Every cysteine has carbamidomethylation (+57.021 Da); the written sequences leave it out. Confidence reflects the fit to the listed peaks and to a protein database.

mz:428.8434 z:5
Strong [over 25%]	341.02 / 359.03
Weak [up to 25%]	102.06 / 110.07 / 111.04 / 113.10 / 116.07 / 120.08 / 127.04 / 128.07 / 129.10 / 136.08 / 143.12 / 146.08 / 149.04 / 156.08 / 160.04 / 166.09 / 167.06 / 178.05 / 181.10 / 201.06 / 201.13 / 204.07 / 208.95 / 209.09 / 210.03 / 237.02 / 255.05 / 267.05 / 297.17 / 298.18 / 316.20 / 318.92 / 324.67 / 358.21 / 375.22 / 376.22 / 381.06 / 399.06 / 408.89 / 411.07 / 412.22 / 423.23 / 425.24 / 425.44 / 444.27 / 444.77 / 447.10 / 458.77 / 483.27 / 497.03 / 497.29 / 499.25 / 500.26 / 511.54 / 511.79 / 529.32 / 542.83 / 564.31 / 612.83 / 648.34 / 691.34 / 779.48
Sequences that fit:
- PLARDLLHPSLEEEKKKH: 60%
Precursor neutral mass: 2139.181 Da
Identified fragments: 102.06: E immonium | 110.07: H immonium | 156.08: y_1 | 408.89: y_10^3 | 425.24: prec-H2O^5 | 425.44: prec-NH3^5 | 458.77: b_8^2 | 511.79: y_8-H2O^2 | 564.31: y_9^2 | 612.83: y_10^2 | 779.48: b_7

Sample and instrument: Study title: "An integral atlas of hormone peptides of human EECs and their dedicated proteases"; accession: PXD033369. Sample organism: Homo sapiens. The sample: genotype: CPE knockout. A protease was not used on the sample before the peptides were measured. Tandem mass spectra were obtained on Orbitrap Exploris 480.